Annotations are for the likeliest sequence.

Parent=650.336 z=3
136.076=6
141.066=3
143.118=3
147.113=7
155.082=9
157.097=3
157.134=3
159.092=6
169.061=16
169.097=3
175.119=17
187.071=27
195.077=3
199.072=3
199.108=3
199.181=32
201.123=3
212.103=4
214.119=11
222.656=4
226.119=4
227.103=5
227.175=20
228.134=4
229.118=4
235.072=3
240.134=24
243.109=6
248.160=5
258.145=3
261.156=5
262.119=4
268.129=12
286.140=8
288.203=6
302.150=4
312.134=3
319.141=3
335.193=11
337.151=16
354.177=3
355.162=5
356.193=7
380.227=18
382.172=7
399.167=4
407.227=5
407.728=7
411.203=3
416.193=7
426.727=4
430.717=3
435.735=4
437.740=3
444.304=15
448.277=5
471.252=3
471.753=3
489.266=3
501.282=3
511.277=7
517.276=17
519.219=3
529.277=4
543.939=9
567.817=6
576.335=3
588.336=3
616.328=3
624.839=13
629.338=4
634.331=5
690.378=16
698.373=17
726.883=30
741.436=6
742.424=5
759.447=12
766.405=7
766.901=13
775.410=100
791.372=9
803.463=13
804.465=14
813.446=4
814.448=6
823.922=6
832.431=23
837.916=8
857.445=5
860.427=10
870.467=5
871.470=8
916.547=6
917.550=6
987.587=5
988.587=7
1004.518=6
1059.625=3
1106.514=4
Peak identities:
y1+ +R 175.12
y2+ +I 288.20
y3+ +R 444.30
y3++ 222.66
y6+ +LSD 759.45
y6++ 380.23
y7++ +D 437.74
y8++ +F 511.28
y9++ +L 567.82
y10++ +N 624.84
y11++ +F 698.37
y12++ +G 726.88
y13++ +P 775.41
y14++ +N 832.43
b2+ +EG 187.07
b3+ +V 286.14
y5-NH3+ 629.34
y6-H2O+ 741.44
y6-NH3+ 742.42
y7-NH3+ 857.45
y8-NH3+ 1004.52
y10-NH3++ 616.33
y13-H2O++ 766.41
y13-NH3++ 766.90
y14-NH3++ 823.92
b2-H2O+ 169.06
b3-H2O+ 268.13
b4-H2O+ 382.17
a3+ 258.15
internal PG 155.08
internal GV 157.10
internal LS 201.12
internal NP 212.10
internal VN 214.12
internal NL 228.13
internal DL 229.12
internal FN 262.12
internal PGF 302.15
internal GFN 319.14
internal NPGF 416.19
internal PGFNL 529.28
Ranked matches: {"EGVNPGFNLFDLSDRIR": "99%"}
PTMs: none; Calculated monoisotopic mass: 1947.9803 Da; Backbone bonds with an ion: 13 of 16; From protein: Glutamate decarboxylase (gadB, B6EJL8); Taxon: Aliivibrio salmonicida; Order taken from the database: E1-G2, L12-D14
Another precursor seems to contribute: IIIDSGSTTAALINQLSTK [z=3] - y1+ 147.11, b2+ 227.18, y2+ 248.16, y3+ 335.19, y4+ 448.28, y5+ 576.34, y6+ 690.38, y7+ 803.46, y8+ 916.55, y9+ 987.59

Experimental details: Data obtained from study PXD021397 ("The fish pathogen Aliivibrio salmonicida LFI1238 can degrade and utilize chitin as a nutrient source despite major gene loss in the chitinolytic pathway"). Source organism: Aliivibrio salmonicida LFI1238. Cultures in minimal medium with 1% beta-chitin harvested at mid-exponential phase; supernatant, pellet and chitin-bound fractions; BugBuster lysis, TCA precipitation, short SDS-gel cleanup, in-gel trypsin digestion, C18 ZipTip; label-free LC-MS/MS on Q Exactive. Protease used: trypsin. The mass spectrometer used was Q Exactive, with HCD as the fragmentation method.